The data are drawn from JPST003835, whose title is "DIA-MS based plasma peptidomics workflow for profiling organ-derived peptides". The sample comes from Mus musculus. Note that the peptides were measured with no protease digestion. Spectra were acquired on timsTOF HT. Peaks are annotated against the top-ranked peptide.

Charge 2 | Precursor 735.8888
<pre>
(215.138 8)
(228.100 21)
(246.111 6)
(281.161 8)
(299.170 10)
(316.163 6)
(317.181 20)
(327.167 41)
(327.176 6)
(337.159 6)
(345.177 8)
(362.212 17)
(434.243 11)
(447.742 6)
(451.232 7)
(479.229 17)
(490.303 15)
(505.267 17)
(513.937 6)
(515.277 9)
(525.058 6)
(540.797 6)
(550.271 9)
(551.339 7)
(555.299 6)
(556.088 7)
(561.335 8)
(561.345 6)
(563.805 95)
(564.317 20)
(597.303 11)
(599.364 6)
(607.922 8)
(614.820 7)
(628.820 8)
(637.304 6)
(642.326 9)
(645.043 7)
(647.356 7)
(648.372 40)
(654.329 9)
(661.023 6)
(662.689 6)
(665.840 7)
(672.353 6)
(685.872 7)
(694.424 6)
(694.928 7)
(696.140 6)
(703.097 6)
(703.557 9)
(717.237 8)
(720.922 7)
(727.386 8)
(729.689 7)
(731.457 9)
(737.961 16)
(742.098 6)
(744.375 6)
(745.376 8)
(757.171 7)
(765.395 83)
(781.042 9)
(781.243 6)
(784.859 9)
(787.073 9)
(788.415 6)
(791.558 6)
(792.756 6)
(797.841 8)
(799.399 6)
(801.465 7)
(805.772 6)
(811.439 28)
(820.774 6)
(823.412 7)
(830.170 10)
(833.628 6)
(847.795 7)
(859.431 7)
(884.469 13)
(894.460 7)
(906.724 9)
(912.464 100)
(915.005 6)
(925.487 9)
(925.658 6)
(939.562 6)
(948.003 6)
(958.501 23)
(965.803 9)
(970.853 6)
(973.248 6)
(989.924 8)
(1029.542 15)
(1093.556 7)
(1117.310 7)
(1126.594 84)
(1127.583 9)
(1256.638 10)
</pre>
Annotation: y_2 at 215.138 | y_3 at 362.212 | y_4 at 490.303 | y_5 at 561.335 | y_6 at 648.372 | y_7 at 811.439 | y_8 at 958.501 | y_9 at 1029.542 | y_9^2 at 515.277 | y_10 at 1126.594 | y_10^2 at 563.805 | b_3 at 246.111 | b_4 at 345.177 | b_8 at 823.412 | b_12 at 1256.638 | b_12^2 at 628.820 | b_3-18 at 228.100 | b_4-18 at 327.167 | b_7-18 at 642.326 | a_4 at 317.181 | parent-17^2 at 727.386 | internal PAF at 316.163 | internal SAKF at 434.243 | internal PAFY at 479.229 | internal PAFYSA at 637.304
Possible identities: {"ASSVPAFYSAKFPV": 0.99}
PTMs: none | Monoisotopic mass: 1469.7555 Da | Intensity explained: 41% | Cleavages seen: 10 of 13 | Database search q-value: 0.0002 | From protein: Beta-galactosidase-1-like protein (Glb1l, Q8VC60) | Location: 530-543 | Organism: Mus musculus